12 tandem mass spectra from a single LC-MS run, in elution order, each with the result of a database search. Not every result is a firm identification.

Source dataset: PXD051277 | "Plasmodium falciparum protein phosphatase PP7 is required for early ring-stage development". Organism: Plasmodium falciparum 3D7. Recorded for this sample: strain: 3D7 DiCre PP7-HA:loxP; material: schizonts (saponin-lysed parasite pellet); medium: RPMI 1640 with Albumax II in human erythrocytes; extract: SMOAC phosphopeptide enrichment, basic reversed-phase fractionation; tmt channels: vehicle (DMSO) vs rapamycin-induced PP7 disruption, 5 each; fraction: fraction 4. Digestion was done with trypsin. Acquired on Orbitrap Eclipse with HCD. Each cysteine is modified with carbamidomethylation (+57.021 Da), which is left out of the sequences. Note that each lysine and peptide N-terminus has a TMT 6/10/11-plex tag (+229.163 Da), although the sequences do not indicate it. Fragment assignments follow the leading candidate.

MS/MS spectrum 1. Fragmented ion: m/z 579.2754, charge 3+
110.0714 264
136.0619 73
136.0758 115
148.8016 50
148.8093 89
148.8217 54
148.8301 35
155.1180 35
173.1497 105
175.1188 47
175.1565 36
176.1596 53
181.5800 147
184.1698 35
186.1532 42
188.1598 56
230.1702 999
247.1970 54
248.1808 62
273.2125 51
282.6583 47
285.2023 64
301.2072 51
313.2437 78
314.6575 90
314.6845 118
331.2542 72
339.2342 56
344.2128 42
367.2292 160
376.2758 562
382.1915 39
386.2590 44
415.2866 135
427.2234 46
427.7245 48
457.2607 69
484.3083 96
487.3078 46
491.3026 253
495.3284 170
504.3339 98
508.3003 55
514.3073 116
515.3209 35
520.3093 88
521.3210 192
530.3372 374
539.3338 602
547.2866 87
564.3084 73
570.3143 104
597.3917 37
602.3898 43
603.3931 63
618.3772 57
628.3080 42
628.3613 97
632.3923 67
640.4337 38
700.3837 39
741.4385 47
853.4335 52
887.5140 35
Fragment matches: 376.2758 y1, 504.3339 y2, 618.3772 y3, 367.2292 b1, 628.3080 b3, 314.6575 b3²⁺, 487.3078 y2-NH3, 564.3084 b3-CH4SO, 339.2342 a1, 110.0714 immonium H, 136.0758 immonium Y, 230.1702 whole tag
Proposed peptide: HM(+15.99)NY(+79.97)GSTNQK as its M+2 isotope (prob. 15%) / HM(+15.99)NYGS(+79.97)TNQK as its M+2 isotope (prob. 10%) / HM(+15.99)NYGST(+79.97)NQK as its M+2 isotope (prob. 5%)
Same sequence; the site is what is uncertain.

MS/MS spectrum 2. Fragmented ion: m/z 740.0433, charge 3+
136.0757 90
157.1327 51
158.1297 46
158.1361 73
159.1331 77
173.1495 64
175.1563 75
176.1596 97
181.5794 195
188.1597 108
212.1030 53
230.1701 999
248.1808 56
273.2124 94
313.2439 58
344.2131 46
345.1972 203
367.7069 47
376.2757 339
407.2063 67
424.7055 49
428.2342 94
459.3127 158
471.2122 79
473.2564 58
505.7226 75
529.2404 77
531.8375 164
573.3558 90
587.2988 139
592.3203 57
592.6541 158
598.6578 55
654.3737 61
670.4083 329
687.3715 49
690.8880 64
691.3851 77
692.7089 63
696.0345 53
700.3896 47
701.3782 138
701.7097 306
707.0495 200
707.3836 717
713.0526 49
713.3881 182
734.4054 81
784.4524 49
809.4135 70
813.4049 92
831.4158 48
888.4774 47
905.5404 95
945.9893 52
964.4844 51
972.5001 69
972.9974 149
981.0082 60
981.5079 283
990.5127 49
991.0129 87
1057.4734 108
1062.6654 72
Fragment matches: 376.2757 y1, 1062.6654 y5, 531.8375 y5²⁺, 345.1972 b1, 428.2342 b2-H3PO4, 813.4049 b5-H3PO4, 407.2063 b5-H3PO4²⁺, 1057.4734 b7-H3PO4, 529.2404 b7-H3PO4²⁺, 707.0495 parent-H3PO4³⁺, 230.1701 whole tag, 707.3836 parent-H3PO4³⁺ isotope
Proposed peptide: DT(+79.97)RNDEDNTNKK as its M+1 isotope (prob. 90%)
Bonds covered: 3 of 11
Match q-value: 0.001
Protein's organism: Plasmodium falciparum
Residues the ladder does not order: T2-D7, N8-K11

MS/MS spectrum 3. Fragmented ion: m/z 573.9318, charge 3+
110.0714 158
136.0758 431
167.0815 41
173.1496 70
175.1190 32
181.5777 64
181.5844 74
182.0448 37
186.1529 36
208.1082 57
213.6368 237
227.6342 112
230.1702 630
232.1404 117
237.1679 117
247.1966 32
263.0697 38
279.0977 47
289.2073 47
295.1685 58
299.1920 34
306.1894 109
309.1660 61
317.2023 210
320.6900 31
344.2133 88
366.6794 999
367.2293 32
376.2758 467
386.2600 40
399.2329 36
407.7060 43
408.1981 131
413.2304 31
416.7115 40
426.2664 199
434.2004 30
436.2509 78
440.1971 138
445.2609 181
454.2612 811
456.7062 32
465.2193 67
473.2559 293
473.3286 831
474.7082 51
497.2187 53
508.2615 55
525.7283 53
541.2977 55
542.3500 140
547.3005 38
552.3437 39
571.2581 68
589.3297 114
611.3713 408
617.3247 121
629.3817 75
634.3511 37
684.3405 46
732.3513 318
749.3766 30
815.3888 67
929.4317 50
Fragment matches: 376.2758 y1, 473.3286 y2, 237.1679 y2²⁺, 317.2023 b1, 454.2612 b2, 227.6342 b2²⁺, 617.3247 b3, 309.1660 b3²⁺, 732.3513 b4, 366.6794 b4²⁺, 440.1971 b5²⁺, 497.2187 b6²⁺, 542.3500 y3-H3PO4, 629.3817 y4-H3PO4, 436.2509 b2-H2O, 815.3888 b5-CH4SO, 929.4317 b6-CH4SO, 289.2073 a1, 426.2664 a2, 589.3297 a3, 263.0697 int(DM(+15.99)), 279.0977 int(YD), 110.0714 immonium H, 136.0758 immonium Y, 230.1702 whole tag
Proposed peptide: SHYDM(+15.99)NSS(+79.97)PK (prob. 95%)
Bonds covered: 8 of 9
Protein's organism: Plasmodium falciparum
Residues the ladder does not order: S7-S8

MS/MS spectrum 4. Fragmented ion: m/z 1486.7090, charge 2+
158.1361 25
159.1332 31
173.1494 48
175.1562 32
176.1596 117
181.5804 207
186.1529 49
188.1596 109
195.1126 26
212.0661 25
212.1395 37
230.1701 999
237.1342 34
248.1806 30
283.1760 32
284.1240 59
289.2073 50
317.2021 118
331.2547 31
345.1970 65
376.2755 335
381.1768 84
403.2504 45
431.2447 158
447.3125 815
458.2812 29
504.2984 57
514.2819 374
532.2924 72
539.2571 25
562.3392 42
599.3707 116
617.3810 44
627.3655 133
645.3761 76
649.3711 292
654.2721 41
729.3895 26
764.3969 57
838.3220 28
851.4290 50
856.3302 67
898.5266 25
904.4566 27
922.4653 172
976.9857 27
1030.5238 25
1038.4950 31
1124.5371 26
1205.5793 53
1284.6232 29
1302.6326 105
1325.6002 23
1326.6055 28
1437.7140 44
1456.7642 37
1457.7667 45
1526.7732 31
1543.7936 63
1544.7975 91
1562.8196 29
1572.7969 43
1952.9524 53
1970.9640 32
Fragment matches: 376.2755 y1, 447.3125 y2, 562.3392 y3, 649.3711 y4, 764.3969 y5, 851.4290 y6, 922.4653 y7, 1205.5793 y10, 1302.6326 y11, 317.2021 b1, 431.2447 b2, 532.2924 b3, 645.3761 b4, 898.5266 b6, 904.4566 y7-H2O, 1284.6232 y11-H2O, 514.2819 b3-H2O, 627.3655 b4-H2O, 289.2073 a1, 403.2504 a2, 504.2984 a3, 617.3810 a4, 195.1126 int(PP), 284.1240 int(PAD), 381.1768 int(PPAD), 230.1701 whole tag
Proposed peptide: SNTLPRSNTSSGAS(+79.97)PPADASDSDAK as its M+1 isotope (prob. 50%) / SNTLPRS(+79.97)NTSSGASPPADASDSDAK as its M+1 isotope (prob. 10%) / SNTLPRSNTS(+79.97)SGASPPADASDSDAK as its M+1 isotope (prob. 10%) / SNTLPRSN(+0.98)T(+79.97)SSGASPPADASDSDAK (prob. 10%)

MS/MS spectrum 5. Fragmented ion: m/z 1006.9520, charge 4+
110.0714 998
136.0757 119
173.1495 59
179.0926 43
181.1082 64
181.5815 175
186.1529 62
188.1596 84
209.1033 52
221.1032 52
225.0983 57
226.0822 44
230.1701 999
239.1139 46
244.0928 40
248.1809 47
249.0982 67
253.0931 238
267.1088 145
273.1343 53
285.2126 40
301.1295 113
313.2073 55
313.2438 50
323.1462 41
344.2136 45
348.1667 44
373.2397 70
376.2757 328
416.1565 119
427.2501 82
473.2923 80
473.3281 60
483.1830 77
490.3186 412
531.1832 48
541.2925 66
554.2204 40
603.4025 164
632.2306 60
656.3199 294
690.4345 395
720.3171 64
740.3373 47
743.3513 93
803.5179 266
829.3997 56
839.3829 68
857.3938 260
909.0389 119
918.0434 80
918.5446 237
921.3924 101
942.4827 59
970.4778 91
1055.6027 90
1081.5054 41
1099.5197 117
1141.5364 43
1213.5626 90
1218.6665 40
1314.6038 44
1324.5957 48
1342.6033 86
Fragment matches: 376.2757 y1, 490.3186 y2, 603.4025 y3, 690.4345 y4, 803.5179 y5, 918.5446 y6, 1055.6027 y7, 1218.6665 y8, 720.3171 b4, 921.3924 b6, 473.2923 y2-NH3, 427.2501 b2-CH4SO, 541.2925 b3-CH4SO, 656.3199 b4-CH4SO, 743.3513 b5-CH4SO, 857.3938 b6-CH4SO, 970.4778 b7-CH4SO, 1099.5197 b8-CH4SO, 1213.5626 b9-CH4SO, 1342.6033 b10-CH4SO, 323.1462 int(NAH), 416.1565 int(DYH), 483.1830 int(HETD), 531.1832 int(DYHD), 110.0714 immonium H, 136.0757 immonium Y, 230.1701 whole tag
Proposed peptide: M(+15.99)NNDSNLENEHS(+79.97)SNNINAHETDYHDISINK as its M+1 isotope (prob. 30%) / M(+15.99)NNDSNLENEHSS(+79.97)NNINAHETDYHDISINK as its M+1 isotope (prob. 25%) / M(+15.99)NNDSNLENEHSSNNINAHET(+79.97)DYHDISINK as its M+1 isotope (prob. 15%) / M(+15.99)NNDS(+79.97)NLENEHSSNNINAHETDYHDISINK as its M+1 isotope (prob. 10%)
Same sequence; the site is what is uncertain.
Protein's organism: Plasmodium falciparum

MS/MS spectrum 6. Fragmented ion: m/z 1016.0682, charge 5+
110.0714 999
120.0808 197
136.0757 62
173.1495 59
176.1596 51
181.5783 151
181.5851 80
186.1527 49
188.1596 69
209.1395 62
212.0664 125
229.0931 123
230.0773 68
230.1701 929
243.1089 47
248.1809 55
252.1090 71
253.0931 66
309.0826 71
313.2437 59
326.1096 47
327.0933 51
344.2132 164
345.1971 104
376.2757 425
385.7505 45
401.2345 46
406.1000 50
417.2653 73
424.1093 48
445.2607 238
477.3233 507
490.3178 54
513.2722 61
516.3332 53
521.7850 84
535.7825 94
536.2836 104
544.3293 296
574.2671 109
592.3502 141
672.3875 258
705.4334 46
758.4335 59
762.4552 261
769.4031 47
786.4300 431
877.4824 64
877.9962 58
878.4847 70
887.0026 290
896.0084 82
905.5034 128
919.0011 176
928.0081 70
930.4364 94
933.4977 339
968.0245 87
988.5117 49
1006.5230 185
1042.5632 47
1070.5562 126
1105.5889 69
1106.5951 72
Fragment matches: 376.2757 y1, 477.3233 y2, 592.3502 y3, 705.4334 y4, 762.4552 y5, 877.4824 y6, 1006.5230 y7, 1105.5889 y8, 344.2132 b1, 445.2607 b2, 544.3293 b3, 672.3875 b4, 786.4300 b5, 933.4977 b6, 1070.5562 b7, 535.7825 b7²⁺, 988.5117 y7-H2O, 769.4031 b5-NH3, 417.2653 a2, 516.3332 a3, 758.4335 a5, 905.5034 a6, 1042.5632 a7, 229.0931 int(NN), 230.0773 int(NN(+0.98)), 243.1089 int(QN), 252.1090 int(HN), 253.0931 int(DH), 110.0714 immonium H, 120.0808 immonium F, 230.1701 whole tag, 536.2836 b7²⁺ isotope, 878.4847 y6 isotope, 1106.5951 y8 isotope
Proposed peptide: NTVQNFHINN(+0.98)NNDNNNDNNNTQQLQHNNNSDHVEDGLDTK (prob. 5%) / NTVQNFHIN(+0.98)NNNDNNNDNNNTQQLQHNNNSDHVEDGLDTK (prob. 5%) / NTVQNFHINNNN(+0.98)DNNNDNNNTQQLQHNNNSDHVEDGLDTK (prob. 5%) / NTVQNFHINNN(+0.98)NDNNNDNNNTQQLQHNNNSDHVEDGLDTK (prob. 5%)
Same sequence; the site is what is uncertain.

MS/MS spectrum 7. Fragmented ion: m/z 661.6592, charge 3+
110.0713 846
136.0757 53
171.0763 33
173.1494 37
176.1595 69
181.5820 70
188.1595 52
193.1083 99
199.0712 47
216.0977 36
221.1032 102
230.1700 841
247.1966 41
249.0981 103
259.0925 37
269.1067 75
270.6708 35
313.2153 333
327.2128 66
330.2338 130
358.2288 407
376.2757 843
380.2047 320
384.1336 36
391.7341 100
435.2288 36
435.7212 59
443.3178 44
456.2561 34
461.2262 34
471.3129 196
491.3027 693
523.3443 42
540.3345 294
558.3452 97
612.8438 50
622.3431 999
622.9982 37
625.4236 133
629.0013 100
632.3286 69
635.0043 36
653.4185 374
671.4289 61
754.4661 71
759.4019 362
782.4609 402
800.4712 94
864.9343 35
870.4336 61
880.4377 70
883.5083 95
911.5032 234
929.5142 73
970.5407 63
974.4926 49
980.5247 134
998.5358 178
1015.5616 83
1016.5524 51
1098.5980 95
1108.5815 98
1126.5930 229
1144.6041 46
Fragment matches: 376.2757 y1, 491.3027 y2, 622.3431 y3, 759.4019 y4, 380.2047 y4²⁺, 974.4926 y6, 358.2288 b1, 471.3129 b2, 880.4377 b5, 870.4336 y5-NH3, 435.2288 y5-H2O²⁺, 435.7212 y5-NH3²⁺, 540.3345 b3-H3PO4, 653.4185 b4-H3PO4, 782.4609 b5-H3PO4, 911.5032 b6-H3PO4, 998.5358 b7-H3PO4, 1126.5930 b8-H3PO4, 632.3286 b9-H3PO4²⁺, 330.2338 a1, 443.3178 a2, 629.0013 parent-H3PO4³⁺, 216.0977 int(SQ), 259.0925 int(EE), 269.1067 int(HM), 384.1336 int(HMD), 110.0713 immonium H, 230.1700 whole tag
Proposed peptide: QLS(+79.97)LEESQHMDK (prob. 99%)
Bonds covered: 8 of 11
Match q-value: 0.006
Protein's organism: Plasmodium falciparum
Residues the ladder does not order: S3-E5, S7-Q8

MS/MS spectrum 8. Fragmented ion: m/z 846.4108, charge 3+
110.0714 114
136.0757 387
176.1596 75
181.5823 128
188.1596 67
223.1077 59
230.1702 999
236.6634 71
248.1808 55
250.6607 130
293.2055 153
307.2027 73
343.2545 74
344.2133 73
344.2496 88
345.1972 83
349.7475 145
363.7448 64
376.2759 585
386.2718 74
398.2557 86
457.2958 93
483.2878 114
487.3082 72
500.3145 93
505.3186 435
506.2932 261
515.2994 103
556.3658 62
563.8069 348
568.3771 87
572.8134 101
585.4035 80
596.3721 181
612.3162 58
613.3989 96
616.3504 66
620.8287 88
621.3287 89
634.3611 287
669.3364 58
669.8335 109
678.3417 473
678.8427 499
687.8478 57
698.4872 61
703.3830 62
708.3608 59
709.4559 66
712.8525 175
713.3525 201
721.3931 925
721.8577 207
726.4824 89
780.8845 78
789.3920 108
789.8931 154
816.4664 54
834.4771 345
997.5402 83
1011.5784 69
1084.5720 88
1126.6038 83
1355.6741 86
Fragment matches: 376.2759 y1, 505.3186 y2, 634.3611 y3, 721.3931 y4, 834.4771 y5, 997.5402 y6, 1084.5720 y7, 386.2718 b1, 500.3145 b2, 250.6607 b2²⁺, 613.3989 b3, 307.2027 b3²⁺, 726.4824 b4, 363.7448 b4²⁺, 487.3082 y2-H2O, 616.3504 y3-H2O, 703.3830 y4-H2O, 816.4664 y5-H2O, 483.2878 b2-NH3, 596.3721 b3-NH3, 709.4559 b4-NH3, 398.2557 b5-H3PO4²⁺, 1011.5784 b7-H3PO4, 506.2932 b7-H3PO4²⁺, 1126.6038 b8-H3PO4, 563.8069 b8-H3PO4²⁺, 620.8287 b9-H3PO4²⁺, 1355.6741 b10-H3PO4, 678.3417 b10-H3PO4²⁺, 721.8577 b11-H3PO4²⁺, 585.4035 a3, 698.4872 a4, 136.0757 immonium Y, 230.1702 whole tag, 621.3287 b9-H3PO4²⁺ isotope, 678.8427 b10-H3PO4²⁺ isotope
Proposed peptide: RNIIS(+79.97)TDDNDSYLSEEK (prob. 95%) / RNIIST(+79.97)DDNDSYLSEEK (prob. 5%)
Same sequence; the site is what is uncertain.
Bonds covered: 11 of 16
Protein's organism: Plasmodium falciparum
Residues the ladder does not order: S5-D10

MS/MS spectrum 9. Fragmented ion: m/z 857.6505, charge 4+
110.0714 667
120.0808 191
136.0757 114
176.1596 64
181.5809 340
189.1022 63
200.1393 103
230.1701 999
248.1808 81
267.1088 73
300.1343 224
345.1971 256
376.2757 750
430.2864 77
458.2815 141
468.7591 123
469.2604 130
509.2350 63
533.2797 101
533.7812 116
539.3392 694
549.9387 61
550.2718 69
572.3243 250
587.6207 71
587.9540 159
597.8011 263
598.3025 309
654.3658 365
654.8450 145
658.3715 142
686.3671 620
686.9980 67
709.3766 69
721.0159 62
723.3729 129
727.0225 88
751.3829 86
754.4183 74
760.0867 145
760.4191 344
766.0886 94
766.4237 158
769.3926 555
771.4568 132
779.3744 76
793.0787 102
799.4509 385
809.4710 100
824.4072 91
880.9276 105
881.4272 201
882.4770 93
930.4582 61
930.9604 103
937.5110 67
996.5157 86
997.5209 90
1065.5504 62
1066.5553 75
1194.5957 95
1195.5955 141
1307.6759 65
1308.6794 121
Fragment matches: 376.2757 y1, 539.3392 y2, 654.3658 y3, 769.3926 y4, 882.4770 y5, 996.5157 y6, 345.1971 b1, 458.2815 b2, 572.3243 b3, 686.3671 b4, 799.4509 b5, 468.7591 b6²⁺, 1065.5504 b7, 533.2797 b7²⁺, 1194.5957 b8, 597.8011 b8²⁺, 1307.6759 b9, 751.3829 y4-H2O, 430.2864 a2, 658.3715 a4, 771.4568 a5, 267.1088 int(HE), 509.2350 int(IHEE), 110.0714 immonium H, 120.0808 immonium F, 136.0757 immonium Y, 230.1701 whole tag, 469.2604 b6²⁺ isotope, 533.7812 b7²⁺ isotope, 598.3025 b8²⁺ isotope, 997.5209 y6 isotope, 1066.5553 b7 isotope, 1195.5955 b8 isotope, 1308.6794 b9 isotope
Proposed peptide: DINNIHEEIHS(+79.97)NNVESFENLDDYK as its M+1 isotope (prob. 35%) / DINNIHEEIHS(+79.97)N(+0.98)NVESFENLDDYK (prob. 25%) / DINNIHEEIHS(+79.97)NN(+0.98)VESFENLDDYK (prob. 20%) / DINNIHEEIHSNNVES(+79.97)FENLDDYK as its M+1 isotope (prob. 15%)
Protein's organism: Plasmodium falciparum

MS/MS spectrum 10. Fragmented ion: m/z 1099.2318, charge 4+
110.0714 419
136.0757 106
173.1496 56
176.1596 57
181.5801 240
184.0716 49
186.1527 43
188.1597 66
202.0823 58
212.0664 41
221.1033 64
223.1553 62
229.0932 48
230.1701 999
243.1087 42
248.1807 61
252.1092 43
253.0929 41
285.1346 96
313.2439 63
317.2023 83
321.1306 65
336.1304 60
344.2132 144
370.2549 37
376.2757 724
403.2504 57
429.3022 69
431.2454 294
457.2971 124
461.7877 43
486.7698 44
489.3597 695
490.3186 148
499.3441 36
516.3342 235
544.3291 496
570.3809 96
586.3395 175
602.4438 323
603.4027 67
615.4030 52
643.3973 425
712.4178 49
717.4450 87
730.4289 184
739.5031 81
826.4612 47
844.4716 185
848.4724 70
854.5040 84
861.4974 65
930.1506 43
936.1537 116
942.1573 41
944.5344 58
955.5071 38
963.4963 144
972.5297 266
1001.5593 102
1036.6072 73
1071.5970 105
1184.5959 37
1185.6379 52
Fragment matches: 376.2757 y1, 489.3597 y2, 602.4438 y3, 739.5031 y4, 370.2549 y4²⁺, 317.2023 b1, 431.2454 b2, 544.3291 b3, 643.3973 b4, 730.4289 b5, 844.4716 b6, 972.5297 b7, 1071.5970 b8, 1185.6379 b9, 461.7877 y6-H3PO4²⁺, 1036.6072 y7-H3PO4, 712.4178 b5-H2O, 826.4612 b6-H2O, 955.5071 b7-NH3, 403.2504 a2, 516.3342 a3, 615.4030 a4, 944.5344 a7, 184.0716 int(SN-H2O), 202.0823 int(SN), 229.0932 int(NN), 243.1087 int(NQ), 252.1092 int(NH), 285.1346 int(FH), 110.0714 immonium H, 136.0757 immonium Y, 230.1701 whole tag
Proposed peptide: SNIVSNQVNNNAQEFHT(+79.97)DLYDGCS(+79.97)YNS(+79.97)NHIIK (prob. 20%) / SNIVSNQVNNNAQEFHTDLY(+79.97)DGCS(+79.97)YNS(+79.97)NHIIK (prob. 15%) / SNIVSNQVNNNAQEFHT(+79.97)DLY(+79.97)DGCSYNS(+79.97)NHIIK (prob. 15%) / SNIVSNQVNNNAQEFHTDLYDGCS(+79.97)Y(+79.97)NS(+79.97)NHIIK (prob. 15%)
Same sequence; the site is what is uncertain.

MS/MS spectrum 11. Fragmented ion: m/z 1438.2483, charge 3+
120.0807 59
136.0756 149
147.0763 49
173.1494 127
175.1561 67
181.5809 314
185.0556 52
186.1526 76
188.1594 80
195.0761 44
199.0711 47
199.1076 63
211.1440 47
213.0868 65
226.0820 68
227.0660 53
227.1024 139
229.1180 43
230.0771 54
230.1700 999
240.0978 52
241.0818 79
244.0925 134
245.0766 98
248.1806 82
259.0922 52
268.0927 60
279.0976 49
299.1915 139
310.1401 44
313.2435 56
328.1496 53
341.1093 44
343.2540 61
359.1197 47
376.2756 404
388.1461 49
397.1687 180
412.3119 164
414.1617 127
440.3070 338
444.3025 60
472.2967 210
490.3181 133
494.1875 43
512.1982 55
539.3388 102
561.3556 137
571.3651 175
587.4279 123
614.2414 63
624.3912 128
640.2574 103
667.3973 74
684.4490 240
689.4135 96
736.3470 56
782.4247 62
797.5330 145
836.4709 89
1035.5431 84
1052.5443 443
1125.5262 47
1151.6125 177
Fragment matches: 376.2756 y1, 490.3181 y2, 561.3556 y3, 689.4135 y4, 1035.5431 y7, 397.1687 b1, 736.3470 b4, 1125.5262 b8-H3PO4, 120.0807 immonium F, 136.0756 immonium Y, 230.1700 whole tag
Proposed peptide: S(+79.97)PLENEEDEMQEEYDEDNDDFDMFSCVQANK as its M+2 isotope (prob. 85%)
Bonds covered: 7 of 30
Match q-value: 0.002
Protein's organism: Plasmodium falciparum
Residues the ladder does not order: P2-E4, N5-F24, S25-V27

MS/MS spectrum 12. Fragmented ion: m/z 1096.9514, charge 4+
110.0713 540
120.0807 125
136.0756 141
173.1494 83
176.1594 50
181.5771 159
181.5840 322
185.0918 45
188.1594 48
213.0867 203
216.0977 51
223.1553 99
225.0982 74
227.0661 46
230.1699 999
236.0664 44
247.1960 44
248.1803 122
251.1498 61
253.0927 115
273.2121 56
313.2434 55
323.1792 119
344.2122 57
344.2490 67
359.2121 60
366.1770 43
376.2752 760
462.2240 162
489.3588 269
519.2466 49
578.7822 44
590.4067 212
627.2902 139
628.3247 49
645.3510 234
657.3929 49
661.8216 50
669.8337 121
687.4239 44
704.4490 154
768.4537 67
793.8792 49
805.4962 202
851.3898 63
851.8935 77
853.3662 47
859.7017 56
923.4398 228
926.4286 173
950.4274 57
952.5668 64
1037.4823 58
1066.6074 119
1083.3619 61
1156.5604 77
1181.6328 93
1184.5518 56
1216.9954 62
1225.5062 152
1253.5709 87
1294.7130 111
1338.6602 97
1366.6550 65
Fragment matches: 376.2752 y1, 489.3588 y2, 590.4067 y3, 704.4490 y4, 805.4962 y5, 952.5668 y6, 1066.6074 y7, 1181.6328 y8, 1294.7130 y9, 645.3510 b4, 323.1792 b4²⁺, 923.4398 b6, 462.2240 b6²⁺, 1037.4823 b7, 519.2466 b7²⁺, 1184.5518 b8, 687.4239 y4-NH3, 344.2122 y4-NH3²⁺, 628.3247 b4-NH3, 1253.5709 b9-H3PO4, 627.2902 b9-H3PO4²⁺, 1366.6550 b10-H3PO4, 1156.5604 a8, 216.0977 int(TN), 223.1553 int(IH-CO), 225.0982 int(DH-CO), 251.1498 int(IH), 253.0927 int(DH), 366.1770 int(DHI), 110.0713 immonium H, 120.0807 immonium F, 136.0756 immonium Y, 230.1699 whole tag
Proposed peptide: RSGDYDNFS(+79.97)IHT(+79.97)DDTS(+79.97)YS(+79.97)DDHILDNFTNTLK (prob. 20%) / RSGDYDNFS(+79.97)IHT(+79.97)DDT(+79.97)S(+79.97)YSDDHILDNFTNTLK (prob. 20%) / RSGDYDNFS(+79.97)IHT(+79.97)DDT(+79.97)SYS(+79.97)DDHILDNFTNTLK (prob. 15%) / RSGDYDNFS(+79.97)IHTDDT(+79.97)S(+79.97)YS(+79.97)DDHILDNFTNTLK (prob. 15%)
Same sequence; the site is what is uncertain.